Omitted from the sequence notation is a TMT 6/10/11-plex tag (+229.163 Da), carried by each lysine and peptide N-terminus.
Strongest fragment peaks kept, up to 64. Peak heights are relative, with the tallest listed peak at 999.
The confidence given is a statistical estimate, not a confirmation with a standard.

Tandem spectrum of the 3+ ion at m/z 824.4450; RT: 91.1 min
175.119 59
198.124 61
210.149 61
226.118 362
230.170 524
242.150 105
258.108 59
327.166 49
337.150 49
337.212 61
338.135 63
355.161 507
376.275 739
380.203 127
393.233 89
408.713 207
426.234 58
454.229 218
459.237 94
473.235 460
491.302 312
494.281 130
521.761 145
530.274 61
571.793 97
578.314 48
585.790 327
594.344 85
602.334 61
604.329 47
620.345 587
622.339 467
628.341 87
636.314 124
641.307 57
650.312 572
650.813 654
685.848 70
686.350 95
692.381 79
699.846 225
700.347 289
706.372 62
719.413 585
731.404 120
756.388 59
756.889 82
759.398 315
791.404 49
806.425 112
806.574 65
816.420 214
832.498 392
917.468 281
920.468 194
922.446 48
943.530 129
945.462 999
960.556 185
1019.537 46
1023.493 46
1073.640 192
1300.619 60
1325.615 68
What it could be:
#1 YTQHGEPQEVLQLVEDK | firm, 99%
Formula: C104[13C]8H177N25[15N]2O35
Theoretical neutral mass: 2470.3109 Da
Mass error: +0.9 ppm
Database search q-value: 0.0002
Observed mass: 2470.313 Da
Peak annotations:
b6	945.462
y1	376.275
b9²⁺ isotope	650.813
y3	620.345
y4	719.413
b9²⁺	650.312
intact tag	230.170
int EPQ	355.161
b3	622.339
b6²⁺	473.235
y5	832.498
int PQ	226.118
b8²⁺	585.790
b4	759.398
y2	491.302
b10²⁺ isotope	700.347
a6	917.468
b10²⁺	699.846
int PQEV	454.229
b5	816.420
b5²⁺	408.713
y7	1073.640
y6	960.556
b7²⁺	521.761
b2	494.281
y6-NH3	943.530
b4²⁺	380.203
a4	731.404
int LQ	242.150
b1	393.233
a3	594.344
b11²⁺ isotope	756.889
int PQ-CO	198.124
y3-H2O	602.334
int QE	258.108
b11²⁺	756.388
b9-H2O²⁺	641.307
int EPQ-H2O	337.150
b3-H2O	604.329

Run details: Species sampled: Drosophila melanogaster. Sample details: run type: fraction series; strain: w1118; material: thorax (skeletal muscle), male; mixed conditions: age 1 week and 8 weeks; fraction: 8. Protease for the digest: trypsin. The instrument was Orbitrap Fusion, and the fragmentation method was HCD.